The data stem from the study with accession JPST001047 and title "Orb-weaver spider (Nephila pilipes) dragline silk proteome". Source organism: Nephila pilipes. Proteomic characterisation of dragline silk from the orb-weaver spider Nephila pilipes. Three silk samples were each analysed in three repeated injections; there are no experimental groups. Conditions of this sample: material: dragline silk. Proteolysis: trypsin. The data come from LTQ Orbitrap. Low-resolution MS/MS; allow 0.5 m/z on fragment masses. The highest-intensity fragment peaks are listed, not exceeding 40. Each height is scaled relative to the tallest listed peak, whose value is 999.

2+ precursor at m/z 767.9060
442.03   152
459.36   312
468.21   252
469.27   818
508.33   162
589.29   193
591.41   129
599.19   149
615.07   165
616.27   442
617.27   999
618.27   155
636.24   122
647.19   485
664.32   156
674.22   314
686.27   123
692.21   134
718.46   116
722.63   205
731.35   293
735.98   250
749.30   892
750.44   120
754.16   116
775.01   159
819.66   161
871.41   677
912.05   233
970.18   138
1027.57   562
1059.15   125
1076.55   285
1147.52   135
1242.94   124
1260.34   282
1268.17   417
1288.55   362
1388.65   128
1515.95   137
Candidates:
  VM(ox)NFGVGQNIAIQK (99%)
PTMs: oxidation on M2 | Chemical formula: C67H111N19O20S | Calculated monoisotopic mass: 1533.7973 Da | Mass error: +0.1 ppm
Peak labels:
y(4)	459.36
y(6) +NI	686.27
y(8) +GQ	871.41
y(10) +GV	1027.57
y(12) +NF	1288.55
y(13) 2+ +M(ox)	718.46
b(4)	508.33
b(6) +GV	664.32
b(10)	1076.55
b(11) +A	1147.52
b(13) +IQ	1388.65
b(6)-NH3	647.19
a(6)	636.24